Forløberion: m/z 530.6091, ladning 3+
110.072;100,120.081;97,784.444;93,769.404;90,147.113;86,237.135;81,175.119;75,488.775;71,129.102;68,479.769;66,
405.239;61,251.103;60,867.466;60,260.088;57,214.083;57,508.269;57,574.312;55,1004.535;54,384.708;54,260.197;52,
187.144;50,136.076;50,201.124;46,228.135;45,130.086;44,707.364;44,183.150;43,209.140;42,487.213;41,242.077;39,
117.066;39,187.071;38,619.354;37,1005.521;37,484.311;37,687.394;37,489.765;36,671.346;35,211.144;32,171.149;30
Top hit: (+57.02)-SDVQVHVPTFTFR
Probability correct: 0.75
Fragment annotation:
110.072;100 (H immonium),120.081;97 (F immonium),784.444;93 (none),769.404;90 (none),147.113;86 (none),237.135;81 (none),175.119;75 (y1),488.775;71 (none),129.102;68 (none),479.769;66 (none),
405.239;61 (none),251.103;60 (none),867.466;60 (y7),260.088;57 (b2),214.083;57 (none),508.269;57 (none),574.312;55 (none),1004.535;54 (y8),384.708;54 (y6++),260.197;52 (none),
187.144;50 (none),136.076;50 (none),201.124;46 (none),228.135;45 (none),130.086;44 (none),707.364;44 (none),183.150;43 (none),209.140;42 (none),487.213;41 (b4),242.077;39 (b2-H2O),
117.066;39 (a1),187.071;38 (none),619.354;37 (none),1005.521;37 (none),484.311;37 (none),687.394;37 (none),489.765;36 (none),671.346;35 (y5),211.144;32 (none),171.149;30 (none)

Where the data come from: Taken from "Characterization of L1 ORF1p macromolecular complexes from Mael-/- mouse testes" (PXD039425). The sample originates from Mus musculus. The sample was digested using trypsin. Acquisition: HCD on Q Exactive.